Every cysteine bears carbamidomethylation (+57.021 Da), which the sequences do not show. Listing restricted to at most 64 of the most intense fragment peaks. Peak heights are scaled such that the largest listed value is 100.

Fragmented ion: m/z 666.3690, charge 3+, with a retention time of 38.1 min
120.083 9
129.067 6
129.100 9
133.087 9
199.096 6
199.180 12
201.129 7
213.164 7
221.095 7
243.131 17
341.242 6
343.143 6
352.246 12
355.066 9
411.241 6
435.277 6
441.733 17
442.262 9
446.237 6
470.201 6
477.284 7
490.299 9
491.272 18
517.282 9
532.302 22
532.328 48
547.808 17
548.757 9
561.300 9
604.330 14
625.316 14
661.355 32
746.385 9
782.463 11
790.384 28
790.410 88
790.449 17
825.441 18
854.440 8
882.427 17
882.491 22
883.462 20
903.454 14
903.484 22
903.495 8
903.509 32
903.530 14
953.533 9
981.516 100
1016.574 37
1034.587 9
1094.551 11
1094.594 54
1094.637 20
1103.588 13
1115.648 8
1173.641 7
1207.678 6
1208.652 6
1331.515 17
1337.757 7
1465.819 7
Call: KLDPEELGVILEEPFLR (99%)
Theoretical neutral mass: 1996.0881 Da
Share of listed intensity explained: 56%
Backbone bonds with an ion: 8 of 16
Measured neutral mass: 1996.085 Da
Stretches of unproven order: K1-L7, F15-R17
Assigned peaks:
120.083 9 immonium F
129.067 6 ?
129.100 9 ?
133.087 9 ?
199.096 6 ?
199.180 12 ?
201.129 7 ?
213.164 7 int. VI
221.095 7 ?
243.131 17 int. EL
341.242 6 ?
343.143 6 ?
352.246 12 ?
355.066 9 ?
411.241 6 ?
435.277 6 y3
441.733 17 b8^2
442.262 9 ?
446.237 6 ?
470.201 6 ?
477.284 7 ?
490.299 9 ?
491.272 18 b9^2
517.282 9 ?
532.302 22 ?
532.328 48 y4
547.808 17 b10^2
548.757 9 ?
561.300 9 ?
604.330 14 b11^2
625.316 14 int. PEELGV
661.355 32 y5
746.385 9 ?
782.463 11 ?
790.384 28 ?
790.410 88 y6
790.449 17 ?
825.441 18 b7
854.440 8 ?
882.427 17 b8
882.491 22 ?
883.462 20 ?
903.454 14 ?
903.484 22 b16-NH3^2
903.495 8 y7
903.509 32 ?
903.530 14 ?
953.533 9 a9
981.516 100 b9
1016.574 37 y8
1034.587 9 ?
1094.551 11 ?
1094.594 54 b10
1094.637 20 ?
1103.588 13 ?
1115.648 8 y9
1173.641 7 ?
1207.678 6 b11
1208.652 6 ?
1331.515 17 ?
1337.757 7 ?
1465.819 7 b13

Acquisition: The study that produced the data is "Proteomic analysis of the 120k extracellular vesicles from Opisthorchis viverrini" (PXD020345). Source organism: Opisthorchis viverrini. Sample conditions: material: 120k extracellular vesicles from adult worm excretory/secretory products; medium: RPMI 1640 with 1% glucose; extract: intravesicular cargo proteins (sonication release); fraction: gel slice 3. The enzyme used for digestion was trypsin. Instrument of acquisition: TripleTOF 6600.